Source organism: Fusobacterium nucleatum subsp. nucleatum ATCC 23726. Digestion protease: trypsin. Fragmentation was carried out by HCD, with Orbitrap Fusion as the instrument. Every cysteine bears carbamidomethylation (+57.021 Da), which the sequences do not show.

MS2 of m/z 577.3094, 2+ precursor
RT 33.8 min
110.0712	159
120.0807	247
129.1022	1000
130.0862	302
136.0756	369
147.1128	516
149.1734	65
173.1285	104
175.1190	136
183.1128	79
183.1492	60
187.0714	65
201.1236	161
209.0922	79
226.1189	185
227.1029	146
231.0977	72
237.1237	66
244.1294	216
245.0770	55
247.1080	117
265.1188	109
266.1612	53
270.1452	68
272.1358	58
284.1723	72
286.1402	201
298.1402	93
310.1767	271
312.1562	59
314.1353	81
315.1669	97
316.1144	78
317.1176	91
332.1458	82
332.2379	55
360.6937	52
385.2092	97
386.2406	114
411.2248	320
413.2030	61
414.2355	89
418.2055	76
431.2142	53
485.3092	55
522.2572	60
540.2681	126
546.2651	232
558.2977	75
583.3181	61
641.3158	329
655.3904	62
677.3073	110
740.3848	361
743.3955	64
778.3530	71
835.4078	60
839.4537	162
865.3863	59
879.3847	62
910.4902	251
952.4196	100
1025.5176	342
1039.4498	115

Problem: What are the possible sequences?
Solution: KDAVVTETYK
Confidence in the match: very high, 99%
Close rivals: n/a

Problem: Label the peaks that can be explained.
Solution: 147.11 -> y1, 310.18 -> y2, 411.22 -> y3, 540.27 -> y4, 641.32 -> y5, 740.38 -> y6, 839.45 -> y7, 910.49 -> y8, 1025.52 -> y9, 244.13 -> b2, 315.17 -> b3, 414.24 -> b4, 743.40 -> b7, 129.10 -> y1-H2O, 130.09 -> y1-NH3, 522.26 -> y4-H2O, 312.16 -> y5-H2O++, 226.12 -> b2-H2O, 227.10 -> b2-NH3, 298.14 -> b3-NH3, 386.24 -> a4, 173.13 -> internal VT-CO, 183.11 -> internal VT-H2O, 187.07 -> internal DA, 201.12 -> internal VT, 231.10 -> internal TE, 237.12 -> internal TY-CO, 247.11 -> internal TY-H2O, 265.12 -> internal TY, 286.14 -> internal DAV, 314.14 -> internal TET-H2O, 332.15 -> internal TET, 385.21 -> internal DAVV, 431.21 -> internal VTET, 136.08 -> imm Y

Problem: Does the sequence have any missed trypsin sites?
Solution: Total missed: 1 (after K1).